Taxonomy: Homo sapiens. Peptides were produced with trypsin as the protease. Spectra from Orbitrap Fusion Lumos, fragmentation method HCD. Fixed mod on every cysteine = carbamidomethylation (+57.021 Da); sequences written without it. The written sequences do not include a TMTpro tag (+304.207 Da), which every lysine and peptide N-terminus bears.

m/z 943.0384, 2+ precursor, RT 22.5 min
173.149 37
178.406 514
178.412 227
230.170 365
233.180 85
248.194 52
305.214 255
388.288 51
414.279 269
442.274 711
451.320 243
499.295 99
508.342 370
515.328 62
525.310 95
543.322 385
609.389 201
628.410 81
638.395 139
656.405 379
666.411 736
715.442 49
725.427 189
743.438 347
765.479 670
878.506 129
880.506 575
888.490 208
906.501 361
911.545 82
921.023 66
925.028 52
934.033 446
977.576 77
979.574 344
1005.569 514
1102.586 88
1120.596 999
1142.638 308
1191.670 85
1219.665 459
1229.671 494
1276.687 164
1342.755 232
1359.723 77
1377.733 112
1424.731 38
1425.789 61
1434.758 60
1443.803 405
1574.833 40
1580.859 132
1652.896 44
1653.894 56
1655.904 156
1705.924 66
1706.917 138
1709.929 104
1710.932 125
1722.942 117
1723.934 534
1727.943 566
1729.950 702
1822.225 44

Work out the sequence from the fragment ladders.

The precursor is at m/z 943.0384, its charge is 2+, and its neutral mass is 1884.062 Da.

With water plus a proton (19.018) as the starting point, the y ladder from the C-terminus reads:
y1 451.320: +432.302 = K(+304.21)
y2 508.342: +57.022 = G
y3 609.389: +101.047 = T
y4 666.411: +57.022 = G
y5 765.479: +99.068 = V
y6 880.506: +115.027 = D
y7 979.574: +99.068 = V
y8 1142.638: +163.064 = Y
y9 1229.671: +87.033 = S
y10 1342.755: +113.084 = L/I
y11 1443.803: +101.048 = T
From the final y ion to the full peptide (MH+): 441.27 = H with the terminal +304.21

The b series is read from the N-terminus and starts from a proton (1.007):
b1 442.274: +441.267 = H with the terminal +304.21
b2 543.322: +101.048 = T
b3 656.405: +113.083 = L/I
b4 743.438: +87.033 = S
b5 906.501: +163.063 = Y
b6 1005.569: +99.068 = V
b7 1120.596: +115.027 = D
b8 1219.665: +99.069 = V
b9 1276.687: +57.022 = G
b10 1377.733: +101.046 = T
b11 1434.758: +57.025 = G
Last b ion to whole peptide (MH+, less water): 432.30 = K(+304.21)

Result: HTLSYVDVGTGK, 1884.060 Da (calculated). Telling L from I takes more than these masses.

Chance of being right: 0.99
Explained peaks:
305.214 → whole tag
414.279 → a1+
442.274 → b1+
451.320 → y1+
508.342 → y2+
515.328 → a2+
525.310 → b2-H2O+
543.322 → b2+
609.389 → y3+
628.410 → a3+
638.395 → b3-H2O+
656.405 → b3+
666.411 → y4+
715.442 → a4+
725.427 → b4-H2O+
743.438 → b4+
765.479 → y5+
878.506 → a5+
880.506 → y6+
888.490 → b5-H2O+
906.501 → b5+
934.033 → parent-H2O++
977.576 → a6+
979.574 → y7+
1005.569 → b6+
1102.586 → b7-H2O+
1120.596 → b7+
1142.638 → y8+
1191.670 → a8+
1219.665 → b8+
1229.671 → y9+
1276.687 → b9+
1342.755 → y10+
1359.723 → b10-H2O+
1377.733 → b10+
1425.789 → y11-H2O+
1434.758 → b11+
1443.803 → y11+